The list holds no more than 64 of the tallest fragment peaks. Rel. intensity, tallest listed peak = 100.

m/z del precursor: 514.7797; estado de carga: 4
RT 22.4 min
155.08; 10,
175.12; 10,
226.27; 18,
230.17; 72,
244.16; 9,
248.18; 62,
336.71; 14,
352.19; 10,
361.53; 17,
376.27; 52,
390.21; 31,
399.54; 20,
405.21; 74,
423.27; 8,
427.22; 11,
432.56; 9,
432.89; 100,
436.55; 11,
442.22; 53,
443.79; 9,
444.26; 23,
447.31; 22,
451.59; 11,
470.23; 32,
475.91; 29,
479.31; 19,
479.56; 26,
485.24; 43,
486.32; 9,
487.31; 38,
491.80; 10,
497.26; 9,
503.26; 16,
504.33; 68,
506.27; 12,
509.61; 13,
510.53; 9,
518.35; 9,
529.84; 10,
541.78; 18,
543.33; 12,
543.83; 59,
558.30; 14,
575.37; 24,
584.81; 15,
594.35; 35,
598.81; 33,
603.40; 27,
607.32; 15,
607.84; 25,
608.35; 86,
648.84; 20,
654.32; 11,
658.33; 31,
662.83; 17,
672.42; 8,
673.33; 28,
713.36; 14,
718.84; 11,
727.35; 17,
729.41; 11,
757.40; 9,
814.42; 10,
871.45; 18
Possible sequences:
  [+229.1629]-RMEELH[+57.0215]NQEVQK[+229.1629]	fairly confident, 85%
  other	doubtful, 15%
Cleavages seen: 7 of 11
Protein's organism: Homo sapiens
Precursor neutral mass: 2055.090 Da
Residues whose order the peaks leave open: R1-L5
Fragment matches:
- 376.27: y1 +K[+229.1629]
- 504.33: y2 +Q
- 603.40: y3 +V
- 584.81: y7^2
- 390.21: y7^3
- 541.78: b6^2
- 361.53: b6^3
- 598.81: b7^2 +N
- 399.54: b7^3
- 662.83: b8^2 +Q
- 442.22: b8^3
- 727.35: b9^2 +E
- 485.24: b9^3
- 486.32: y2-H2O
- 487.31: y2-NH3
- 244.16: y2-NH3^2
- 871.45: b5-NH3
- 654.32: b8-NH3^2
- 718.84: b9-NH3^2
- 510.53: precursor-NH3^4
- 230.17: intact tag

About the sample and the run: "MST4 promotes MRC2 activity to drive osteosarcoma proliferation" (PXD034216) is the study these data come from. Source organism: Homo sapiens. The enzyme used for digestion was trypsin. The instrument was Orbitrap Fusion, and the fragmentation method was HCD.